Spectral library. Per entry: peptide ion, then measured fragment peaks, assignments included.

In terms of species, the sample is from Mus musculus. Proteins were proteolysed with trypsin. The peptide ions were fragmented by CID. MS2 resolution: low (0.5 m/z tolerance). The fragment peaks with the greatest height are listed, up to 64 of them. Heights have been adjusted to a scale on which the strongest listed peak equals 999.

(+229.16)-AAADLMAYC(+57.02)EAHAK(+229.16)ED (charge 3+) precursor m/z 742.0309
• 230.21,89
• 414.82,119 = y5++
• 433.25,874
• 437.36,89 = b7++
• 480.14,113
• 548.23,145
• 558.22,118 = b4+
• 593.16,186
• 620.25,166 = y3+
• 654.90,461 = b14+++
• 658.28,54
• 671.31,97 = b5+
• 672.16,54 = b5+ isotope
• 676.12,85 = y9++
• 677.30,221
• 688.67,151
• 689.69,527 = b11-H2O++
• 691.21,260 = y4+
• 692.21,107 = y4+ isotope
• 693.23,60
• 694.18,130
• 697.88,563 = b15+++
• 703.77,62
• 707.30,73
• 710.37,60
• 711.71,121 = y10++
• 715.70,98
• 716.45,99
• 717.89,79
• 720.07,55
• 720.93,173
• 724.43,113
• 729.63,58
• 733.32,497
• 736.21,217 = p-H2O+++
• 753.09,60
• 753.83,64
• 767.31,137 = b12++
• 767.96,98
• 784.80,79
• 790.32,124
• 802.93,294 = b13++
• 807.26,108
• 828.30,182 = y5+
• 829.27,77 = y5+ isotope
• 834.12,117 = y12++
• 873.29,177 = b7+
• 874.37,77 = b7+ isotope
• 891.39,264 = y13++
• 899.26,70 = y6+
• 936.36,159
• 1004.46,87
• 1034.09,122
• 1035.14,79
• 1036.15,115
• 1037.23,71
• 1051.49,999
• 1167.62,92
• 1254.57,75
• 1325.51,92 = b10+
• 1326.46,127
• 1327.49,69
• 1328.49,99
• 1329.65,89
P(correct): 0.99

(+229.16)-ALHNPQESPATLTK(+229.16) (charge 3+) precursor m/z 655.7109
• 333.20,88 = b4++
• 376.24,326 = y1+
• 421.39,124
• 430.26,517 = y6++
• 431.79,84
• 445.83,193 = b6++
• 477.23,843 = y2+
• 496.16,71
• 510.23,700 = b7++
• 510.88,66
• 526.74,693
• 544.71,879 = b8-H2O++
• 549.45,152
• 551.59,165
• 553.82,738 = b8++
• 560.75,66
• 590.36,378 = y3+
• 593.46,98 = b9-H2O++ or y9-H2O++
• 602.45,99 = y9++ or b9++
• 606.62,92
• 615.90,145
• 620.63,338
• 621.51,70
• 623.64,89
• 624.29,119
• 627.08,73
• 629.05,251
• 629.95,79
• 630.99,67
• 633.61,298
• 634.43,244
• 636.51,106
• 637.70,450 = b10++
• 638.44,214
• 639.69,73
• 640.56,136
• 641.51,258
• 643.90,287
• 646.82,984
• 649.61,999 = p-H2O+++
• 650.86,288 = y10++
• 665.30,525 = b4+
• 666.36,101 = b4+ isotope
• 679.25,392
• 688.21,309 = b11++
• 689.03,75
• 691.30,202 = y4+
• 735.80,766
• 736.63,118
• 744.96,420 = b12++
• 762.40,93 = b5+ or y5+
• 786.09,166
• 795.39,303 = b13++
• 858.49,79
• 859.55,897 = y6+
• 938.10,111
• 946.34,231
• 1020.42,67
• 1075.40,158
• 1088.32,70
• 1106.47,209 = b8+
• 1107.57,66 = b8+ isotope
• 1108.31,81
• 1136.45,223
P(correct): 0.99